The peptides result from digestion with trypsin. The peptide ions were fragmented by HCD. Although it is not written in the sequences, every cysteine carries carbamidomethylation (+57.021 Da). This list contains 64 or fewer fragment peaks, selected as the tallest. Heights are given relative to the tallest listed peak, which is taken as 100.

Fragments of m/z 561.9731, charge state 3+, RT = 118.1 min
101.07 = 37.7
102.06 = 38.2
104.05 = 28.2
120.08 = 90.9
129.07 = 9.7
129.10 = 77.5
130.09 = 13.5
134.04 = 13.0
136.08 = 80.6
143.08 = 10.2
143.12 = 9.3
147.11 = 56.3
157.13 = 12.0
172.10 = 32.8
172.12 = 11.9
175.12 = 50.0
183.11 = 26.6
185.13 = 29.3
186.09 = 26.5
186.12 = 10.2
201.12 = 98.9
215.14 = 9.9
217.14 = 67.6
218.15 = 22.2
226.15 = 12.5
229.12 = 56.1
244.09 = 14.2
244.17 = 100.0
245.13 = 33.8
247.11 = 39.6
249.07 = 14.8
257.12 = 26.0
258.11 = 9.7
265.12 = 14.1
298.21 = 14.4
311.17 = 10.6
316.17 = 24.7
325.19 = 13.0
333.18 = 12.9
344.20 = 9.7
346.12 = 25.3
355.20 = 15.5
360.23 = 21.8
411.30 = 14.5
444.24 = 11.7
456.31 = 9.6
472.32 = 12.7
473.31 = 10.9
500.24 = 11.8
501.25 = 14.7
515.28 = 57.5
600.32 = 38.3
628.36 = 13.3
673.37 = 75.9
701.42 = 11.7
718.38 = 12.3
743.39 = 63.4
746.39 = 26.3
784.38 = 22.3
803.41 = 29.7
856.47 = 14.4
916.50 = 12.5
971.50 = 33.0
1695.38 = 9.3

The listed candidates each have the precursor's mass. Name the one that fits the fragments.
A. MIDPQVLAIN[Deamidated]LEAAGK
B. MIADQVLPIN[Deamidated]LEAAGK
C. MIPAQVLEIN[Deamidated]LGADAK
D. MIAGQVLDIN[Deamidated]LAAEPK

Option D, MIAGQVLDIN[Deamidated]LAAEPK.

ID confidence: 0.99
Identified fragments: y1 at 147.11, y2 at 244.17, y4 at 444.24, y5 at 515.28, y6 at 628.36, y7 at 743.39, y8 at 856.47, y9 at 971.50, b2 at 245.13, b3 at 316.17, b5 at 501.25, b6 at 600.32, y1-H2O at 129.10, y1-NH3 at 130.09, y2-H2O at 226.15, y3-H2O at 355.20, a2 at 217.14, internal AGQ at 257.12, Q immonium at 101.07, E immonium at 102.06, M immonium at 104.05